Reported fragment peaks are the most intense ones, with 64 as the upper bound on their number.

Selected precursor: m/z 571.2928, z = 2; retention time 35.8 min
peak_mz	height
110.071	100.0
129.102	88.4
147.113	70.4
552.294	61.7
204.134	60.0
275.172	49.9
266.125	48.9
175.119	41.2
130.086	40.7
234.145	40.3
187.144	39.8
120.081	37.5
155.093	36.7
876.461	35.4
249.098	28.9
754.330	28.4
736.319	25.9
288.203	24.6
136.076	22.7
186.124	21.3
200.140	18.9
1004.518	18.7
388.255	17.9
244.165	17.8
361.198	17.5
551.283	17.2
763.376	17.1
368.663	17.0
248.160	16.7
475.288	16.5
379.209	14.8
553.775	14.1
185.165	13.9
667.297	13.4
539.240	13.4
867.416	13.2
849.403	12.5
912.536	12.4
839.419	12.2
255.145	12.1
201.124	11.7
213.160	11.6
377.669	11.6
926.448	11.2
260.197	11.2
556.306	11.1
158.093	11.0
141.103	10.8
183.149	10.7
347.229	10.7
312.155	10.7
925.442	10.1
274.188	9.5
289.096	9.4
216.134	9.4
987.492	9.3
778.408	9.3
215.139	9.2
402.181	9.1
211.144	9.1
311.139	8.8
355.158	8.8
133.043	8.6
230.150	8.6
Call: HQLC(+57.02)QSLAGK
Estimated probability: 0.99
Alternative assignments: none in contention
Modified residues: carbamidomethylation on C4 | Formula: C47H80N16O15S | Precursor error: +0.1 ppm | Share of listed intensity explained: 58% | Bonds covered: 9 of 9 | Taxon: Homo sapiens | Measured neutral mass: 1140.571 Da | Residues the ladder does not order: none
Fragment ions: immonium H = 110.071; y1-H2O = 129.102; y1-NH3 = 130.086; immonium C(cam) = 133.043; y1 = 147.113; y2-H2O = 186.124; int SL = 201.124; y2 = 204.134; b2-NH3 = 249.098; b2 = 266.125; y3 = 275.172; int C(+57.02)Q = 289.096; b3-H2O = 361.198; b6-H2O++ = 368.663; b6++ = 377.669; b3 = 379.209; y4 = 388.255; int QLC(+57.02) = 402.181; y5 = 475.288; b4 = 539.240; b5 = 667.297; b6-H2O = 736.319; b6 = 754.330; y7 = 763.376; a7 = 839.419; b7-H2O = 849.403; b7 = 867.416; y8 = 876.461; y9-NH3 = 987.492; y9 = 1004.518

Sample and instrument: organism=Homo sapiens. Sample conditions: clinical group: histologically normal; time: adult; material: retina; extract: SDS-PAGE gel protein fractionation; method: gel fractionation, LTQ Orbitrap Elite; fraction: 19. The data were collected using HCD fragmentation.